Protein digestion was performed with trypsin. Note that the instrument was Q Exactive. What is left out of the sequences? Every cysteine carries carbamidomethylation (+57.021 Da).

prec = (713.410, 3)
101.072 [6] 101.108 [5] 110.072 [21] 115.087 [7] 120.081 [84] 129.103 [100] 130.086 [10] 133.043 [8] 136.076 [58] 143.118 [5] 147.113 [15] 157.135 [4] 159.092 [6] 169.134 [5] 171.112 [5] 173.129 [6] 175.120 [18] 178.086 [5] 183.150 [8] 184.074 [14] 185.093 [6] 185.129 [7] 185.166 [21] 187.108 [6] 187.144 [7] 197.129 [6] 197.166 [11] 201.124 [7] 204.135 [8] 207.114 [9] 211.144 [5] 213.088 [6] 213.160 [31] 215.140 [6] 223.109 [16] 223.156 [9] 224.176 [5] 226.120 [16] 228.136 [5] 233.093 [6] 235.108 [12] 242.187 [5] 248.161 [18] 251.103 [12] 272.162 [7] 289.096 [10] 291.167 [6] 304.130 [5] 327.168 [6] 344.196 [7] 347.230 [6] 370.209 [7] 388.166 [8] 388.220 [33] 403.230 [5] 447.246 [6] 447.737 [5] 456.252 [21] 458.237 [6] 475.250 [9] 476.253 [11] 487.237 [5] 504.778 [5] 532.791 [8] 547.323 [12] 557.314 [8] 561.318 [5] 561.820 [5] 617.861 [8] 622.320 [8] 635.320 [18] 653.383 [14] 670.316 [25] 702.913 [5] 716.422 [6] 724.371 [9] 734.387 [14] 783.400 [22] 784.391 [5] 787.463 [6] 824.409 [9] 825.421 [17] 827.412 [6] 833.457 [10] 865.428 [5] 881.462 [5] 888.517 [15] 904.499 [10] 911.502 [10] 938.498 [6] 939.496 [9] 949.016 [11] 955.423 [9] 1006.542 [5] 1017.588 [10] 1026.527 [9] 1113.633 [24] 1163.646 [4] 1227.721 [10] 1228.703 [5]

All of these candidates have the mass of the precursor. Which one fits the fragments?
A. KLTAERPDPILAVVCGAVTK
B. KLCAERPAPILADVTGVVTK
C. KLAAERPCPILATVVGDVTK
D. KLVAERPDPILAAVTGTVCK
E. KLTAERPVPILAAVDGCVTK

Choice A, KLTAERPDPILAVVCGAVTK. b and y ions matched in the spectrum: 19 for A, 5 for B, 5 for C, 3 for D and 6 for E.

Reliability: 0.90
Peak annotations: 147.113 (y1), 248.161 (y2), 347.230 (y3), 635.320 (y6), 734.387 (y7), 833.457 (y8), 904.499 (y9), 1017.588 (y10), 1227.721 (y12), 949.016 (y18++), 242.187 (b2), 272.162 (b5++), 911.502 (b8), 456.252 (b8++), 504.778 (b9++), 561.318 (b10++), 617.861 (b11++), 653.383 (b12++), 702.913 (b13++), 129.103 (y1-H2O), 130.086 (y1-NH3), 201.124 (y4-NH3++), 1113.633 (y11-NH3), 224.176 (b2-H2O), 447.246 (b8-H2O++), 447.737 (b8-NH3++), 101.108 (a1), 228.136 (GAV internal), 289.096 (CGA internal), 388.166 (VCGA internal), 458.237 (TAER internal), 133.043 (C(cam) immonium), 561.820 (b10++ isotope)